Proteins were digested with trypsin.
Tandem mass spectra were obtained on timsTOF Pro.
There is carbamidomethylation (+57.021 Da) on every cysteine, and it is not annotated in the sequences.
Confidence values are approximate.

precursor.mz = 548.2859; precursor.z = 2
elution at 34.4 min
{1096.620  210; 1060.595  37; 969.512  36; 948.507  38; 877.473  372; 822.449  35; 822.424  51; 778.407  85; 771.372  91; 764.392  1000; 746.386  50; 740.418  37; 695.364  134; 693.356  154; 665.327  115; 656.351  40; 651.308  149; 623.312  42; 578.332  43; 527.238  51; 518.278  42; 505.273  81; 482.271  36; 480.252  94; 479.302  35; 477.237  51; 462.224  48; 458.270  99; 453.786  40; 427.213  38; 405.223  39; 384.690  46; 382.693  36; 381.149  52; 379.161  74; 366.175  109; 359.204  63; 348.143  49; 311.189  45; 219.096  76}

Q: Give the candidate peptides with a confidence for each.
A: LHDIVDAIAE
Assignment confidence: 99%

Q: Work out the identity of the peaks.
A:
- 764.39: b7
- 877.47: b8
- 693.36: b6
- 366.18: b3
- 219.10: y2
- 746.39: b7-H2O
- 578.33: b5
- 948.51: b9
- 382.69: b7²⁺

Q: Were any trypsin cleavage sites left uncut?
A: No.

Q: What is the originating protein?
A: Acyl-acyl carrier protein synthetase (CCNA_01807, A0A0H3C7G6), residues 126 to 135.

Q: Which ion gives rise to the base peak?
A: mz=764.392; ion=b7; description=the first 7 residues (LHDIVDA), charge 1+